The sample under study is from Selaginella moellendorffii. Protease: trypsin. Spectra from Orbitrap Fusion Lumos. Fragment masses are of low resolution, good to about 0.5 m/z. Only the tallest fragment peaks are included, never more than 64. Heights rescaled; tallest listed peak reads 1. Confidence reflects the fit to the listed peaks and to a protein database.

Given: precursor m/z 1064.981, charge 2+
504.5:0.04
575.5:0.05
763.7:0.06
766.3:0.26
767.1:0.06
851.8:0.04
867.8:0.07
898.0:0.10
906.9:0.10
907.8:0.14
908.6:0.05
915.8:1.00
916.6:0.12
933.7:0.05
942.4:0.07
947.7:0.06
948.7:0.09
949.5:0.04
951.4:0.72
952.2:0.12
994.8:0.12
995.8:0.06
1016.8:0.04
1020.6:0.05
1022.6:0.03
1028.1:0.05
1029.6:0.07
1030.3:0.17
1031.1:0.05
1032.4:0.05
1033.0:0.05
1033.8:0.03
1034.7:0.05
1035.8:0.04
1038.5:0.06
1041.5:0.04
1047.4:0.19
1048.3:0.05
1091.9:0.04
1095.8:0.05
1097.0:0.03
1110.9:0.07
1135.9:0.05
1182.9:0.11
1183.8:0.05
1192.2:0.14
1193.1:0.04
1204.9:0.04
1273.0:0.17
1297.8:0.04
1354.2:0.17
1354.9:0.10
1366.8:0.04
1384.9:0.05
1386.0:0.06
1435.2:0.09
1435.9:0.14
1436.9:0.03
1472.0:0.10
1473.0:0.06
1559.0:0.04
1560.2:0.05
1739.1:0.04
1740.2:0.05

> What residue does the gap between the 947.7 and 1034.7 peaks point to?
Between the peaks lies a gap of 87.0, matching serine (S), for which the residue mass is 87.0.

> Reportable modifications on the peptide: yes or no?
Negative.

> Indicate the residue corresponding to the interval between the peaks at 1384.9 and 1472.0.
The difference is 87.1, which corresponds to serine (S), residue mass 87.0.

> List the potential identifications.
VEAPSSSSSDSTSGSSTAIESR (prob. 0.99)

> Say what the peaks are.
504.5 y4; 575.5 y5; 763.7 y7; 907.8 y9; 994.8 y10; 1095.8 y11; 1182.9 y12; 1297.8 y13; 1384.9 y14; 1472.0 y15; 1559.0 y16; 915.8 y19^2; 951.4 y20^2; 947.7 b10; 1034.7 b11; 1135.9 b12; 1739.1 b19; 1016.8 b11-H2O; 1204.9 b13-H2O; 1435.9 b16-H2O; 908.6 y9 iso1; 995.8 y10 iso1; 1035.8 b11 iso1; 1097.0 y11 iso1; 1183.8 y12 iso1; 1436.9 b16-H2O iso1; 1473.0 y15 iso1; 1560.2 y16 iso1

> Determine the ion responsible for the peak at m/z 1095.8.
The signal at m/z 1095.8 corresponds to y11, namely the last 11 residues (TSGSSTAIESR), charge 1+.

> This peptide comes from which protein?
Peroxisome biogenesis protein 22 (SELMODRAFT_142584, D8R0B4), residues 68 to 89 (other genes whose proteins hold it: 1).

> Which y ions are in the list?
y4, y5, y7, y9, y10, y11, y12, y13, y14, y15, y16, y19 and y20.